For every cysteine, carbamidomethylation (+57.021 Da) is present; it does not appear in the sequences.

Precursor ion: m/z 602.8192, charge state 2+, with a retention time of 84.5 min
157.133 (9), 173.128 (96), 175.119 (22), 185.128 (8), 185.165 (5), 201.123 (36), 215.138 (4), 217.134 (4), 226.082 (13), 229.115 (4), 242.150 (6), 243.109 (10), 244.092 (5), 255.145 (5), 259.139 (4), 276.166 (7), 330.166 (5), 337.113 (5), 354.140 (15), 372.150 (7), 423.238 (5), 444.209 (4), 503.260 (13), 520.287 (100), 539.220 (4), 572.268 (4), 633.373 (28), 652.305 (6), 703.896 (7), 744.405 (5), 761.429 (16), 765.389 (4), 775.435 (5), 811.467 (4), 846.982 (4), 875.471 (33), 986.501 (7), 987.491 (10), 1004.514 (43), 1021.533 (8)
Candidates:
1) SIENQLPFTR, confident, 99%
Modified residues: none
Calculated monoisotopic mass: 1203.6248 Da
Explained intensity: 85%
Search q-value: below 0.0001
Order taken from the database: S1-I2
Peak annotations:
157.133 9 ?
173.128 96 a2
175.119 22 y1
185.128 8 ?
185.165 5 ?
201.123 36 b2
215.138 4 ?
217.134 4 ?
226.082 13 int(EN-H2O)
229.115 4 ?
242.150 6 int(QL)
243.109 10 int(NQ)
244.092 5 int(EN)
255.145 5 ?
259.139 4 y2-NH3
276.166 7 y2
330.166 5 b3
337.113 5 ?
354.140 15 int(ENQ-H2O)
372.150 7 int(ENQ)
423.238 5 y3
444.209 4 b4
503.260 13 y4-NH3
520.287 100 y4
539.220 4 ?
572.268 4 b5
633.373 28 y5
652.305 6 ?
703.896 7 ?
744.405 5 y6-NH3
761.429 16 y6
765.389 4 ?
775.435 5 ?
811.467 4 ?
846.982 4 ?
875.471 33 y7
986.501 7 y8-H2O
987.491 10 y8-NH3
1004.514 43 y8
1021.533 8 ?

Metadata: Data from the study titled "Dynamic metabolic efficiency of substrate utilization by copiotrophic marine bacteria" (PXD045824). Organisms in this study: Alteromonas macleodii and Ruegeria pomeroyi DSS-3. Sample conditions: strain: DSS-3; material: cells; medium: acetate. Protein cleavage by trypsin. The experiment used Orbitrap Fusion as its mass spectrometer.